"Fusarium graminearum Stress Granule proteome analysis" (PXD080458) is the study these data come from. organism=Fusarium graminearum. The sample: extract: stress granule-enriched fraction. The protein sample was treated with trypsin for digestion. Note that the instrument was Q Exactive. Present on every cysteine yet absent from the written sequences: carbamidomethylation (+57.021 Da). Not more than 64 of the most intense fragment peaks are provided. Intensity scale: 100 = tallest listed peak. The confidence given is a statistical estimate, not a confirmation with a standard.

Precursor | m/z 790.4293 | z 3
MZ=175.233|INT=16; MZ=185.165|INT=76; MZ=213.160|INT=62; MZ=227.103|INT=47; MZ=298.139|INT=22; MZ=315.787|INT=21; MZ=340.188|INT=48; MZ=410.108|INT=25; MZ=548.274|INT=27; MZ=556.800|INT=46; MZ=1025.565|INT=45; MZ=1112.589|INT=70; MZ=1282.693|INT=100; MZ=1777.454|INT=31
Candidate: VIAPELYMAVGISGAIQHLAGMK (prob. 60%); or anything else (prob. 40%)
Fragment annotation: 1282.693 (y13), 185.165 (a2), 1112.589 (y11), 213.160 (b2), 340.188 (int PEL), 227.103 (int PE), 556.800 (y11++), 1025.565 (y10), 298.139 (int APE)